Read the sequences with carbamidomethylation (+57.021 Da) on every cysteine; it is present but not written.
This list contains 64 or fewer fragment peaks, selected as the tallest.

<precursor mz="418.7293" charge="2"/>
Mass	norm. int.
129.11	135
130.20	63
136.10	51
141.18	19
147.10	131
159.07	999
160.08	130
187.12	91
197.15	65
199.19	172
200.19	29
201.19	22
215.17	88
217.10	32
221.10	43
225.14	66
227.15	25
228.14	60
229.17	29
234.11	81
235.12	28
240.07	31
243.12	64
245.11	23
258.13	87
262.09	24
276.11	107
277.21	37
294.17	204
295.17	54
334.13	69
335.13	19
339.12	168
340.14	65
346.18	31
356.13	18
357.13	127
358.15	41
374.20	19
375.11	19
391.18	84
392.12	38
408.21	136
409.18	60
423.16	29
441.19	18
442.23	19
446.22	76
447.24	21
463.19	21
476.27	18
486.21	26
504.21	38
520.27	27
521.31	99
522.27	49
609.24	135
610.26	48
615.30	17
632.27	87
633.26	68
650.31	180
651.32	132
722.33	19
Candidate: SVELNFK [secure, 99%]
Modifications: none; Chemical formula: C38H61N9O12; Monoisotopic mass: 835.4440 Da; Precursor error: +0.1 ppm; Source protein: Phycobilisome linker polypeptide (Tery_4104, Q10XB2); Taxon: Trichodesmium erythraeum; Measured neutral mass: 835.444 Da; Order not fixed by the main ion series: S1-V2
Peaks accounted for: y1-H2O (129.11), y1 (147.10), a2 (159.07), b2 (187.12), y2-H2O (276.11), y2 (294.17), y3-NH3 (391.18), y3 (408.21), y4 (521.31), y5-H2O (632.27), y5 (650.31)

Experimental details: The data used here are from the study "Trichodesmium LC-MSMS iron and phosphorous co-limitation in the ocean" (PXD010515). The origin of the sample is Trichodesmium erythraeum IMS101. Conditions of this sample: strain: IMS101. Proteins were proteolysed with trypsin. The mass spectrometer used for acquisition was Orbitrap Fusion. Fragment m/z values are accurate only to about 0.5.